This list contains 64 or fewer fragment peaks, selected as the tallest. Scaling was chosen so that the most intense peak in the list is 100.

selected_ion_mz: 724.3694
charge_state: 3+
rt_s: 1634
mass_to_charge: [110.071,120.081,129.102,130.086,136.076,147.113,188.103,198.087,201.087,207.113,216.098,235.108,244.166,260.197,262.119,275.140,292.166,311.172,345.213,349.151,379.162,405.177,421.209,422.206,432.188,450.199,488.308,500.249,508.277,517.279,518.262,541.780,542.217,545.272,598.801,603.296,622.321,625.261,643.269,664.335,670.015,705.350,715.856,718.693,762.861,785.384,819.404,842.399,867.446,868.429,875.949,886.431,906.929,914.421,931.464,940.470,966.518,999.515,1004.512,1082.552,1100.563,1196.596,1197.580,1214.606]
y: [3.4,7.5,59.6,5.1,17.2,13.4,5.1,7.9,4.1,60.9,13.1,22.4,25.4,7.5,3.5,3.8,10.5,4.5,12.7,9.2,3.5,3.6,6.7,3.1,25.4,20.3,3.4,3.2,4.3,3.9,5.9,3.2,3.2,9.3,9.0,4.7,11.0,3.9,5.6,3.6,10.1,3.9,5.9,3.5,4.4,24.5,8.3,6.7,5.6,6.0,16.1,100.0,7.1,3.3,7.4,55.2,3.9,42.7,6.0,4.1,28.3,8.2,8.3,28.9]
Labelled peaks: 147.113 = y_1; 260.197 = y_2; 488.308 = y_4; 867.446 = y_7; 966.518 = y_8; 705.350 = y_12^2; 762.861 = y_13^2; 819.404 = y_14^2; 875.949 = y_15^2; 940.470 = y_16^2; 1004.512 = y_17^2; 670.015 = y_17^3; 292.166 = b_2; 421.209 = b_3; 603.296 = b_10^2; 842.399 = b_14^2; 129.102 = y_1-18; 130.086 = y_1-17; 931.464 = y_16-18^2; 275.140 = b_2-17; 718.693 = prec-17^3; 136.076 = imm Y
First choice: YKELLDRGDDVTYDEVLK - almost certain
Theoretical neutral mass: 2170.0794 Da | Bonds covered: 11 of 17 | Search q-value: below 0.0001 | Protein match: Cytidylate kinase (cmk, F0RGJ0) | Species: Cellulophaga lytica | Order taken from the database: R7-D10, T12-D14, E15-V16

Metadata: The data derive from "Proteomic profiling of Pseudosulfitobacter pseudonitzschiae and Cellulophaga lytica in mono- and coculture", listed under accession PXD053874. Species in the dataset: Cellulophaga lytica and Pseudosulfitobacter pseudonitzschiae. Sample details: material: cells from agar colonies; medium: RMAR agar (1.2% agar). Protease used: trypsin. MS/MS on Orbitrap Exploris 480, fragmentation by HCD.